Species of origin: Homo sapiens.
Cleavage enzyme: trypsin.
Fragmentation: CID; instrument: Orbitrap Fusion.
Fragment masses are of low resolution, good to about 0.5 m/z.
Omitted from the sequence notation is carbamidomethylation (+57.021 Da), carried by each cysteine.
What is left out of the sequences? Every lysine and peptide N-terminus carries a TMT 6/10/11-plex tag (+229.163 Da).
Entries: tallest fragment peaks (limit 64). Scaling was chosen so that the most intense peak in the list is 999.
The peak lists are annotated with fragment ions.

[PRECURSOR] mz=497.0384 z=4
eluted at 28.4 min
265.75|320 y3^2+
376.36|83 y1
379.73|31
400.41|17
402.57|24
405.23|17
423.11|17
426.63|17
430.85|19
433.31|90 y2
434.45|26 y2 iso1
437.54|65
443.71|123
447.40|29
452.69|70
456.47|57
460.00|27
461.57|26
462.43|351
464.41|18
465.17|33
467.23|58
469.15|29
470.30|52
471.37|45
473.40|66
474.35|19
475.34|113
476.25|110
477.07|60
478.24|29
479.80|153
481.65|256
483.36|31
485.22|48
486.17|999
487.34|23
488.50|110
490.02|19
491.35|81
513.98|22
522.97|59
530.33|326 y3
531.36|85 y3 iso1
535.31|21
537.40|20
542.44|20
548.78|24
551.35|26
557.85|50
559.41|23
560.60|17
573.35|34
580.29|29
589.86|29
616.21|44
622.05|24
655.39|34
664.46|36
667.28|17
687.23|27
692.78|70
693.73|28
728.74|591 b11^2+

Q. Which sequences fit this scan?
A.
1. GDVGEKGPEGAPGK, 99%

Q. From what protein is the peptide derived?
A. Collagen alpha-1(II) chain (COL2A1, P02458), residues 768 to 781.

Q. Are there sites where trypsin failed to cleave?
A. 1 skipped, after K6.

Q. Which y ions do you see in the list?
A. y1, y2 and y3.

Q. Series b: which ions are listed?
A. b11.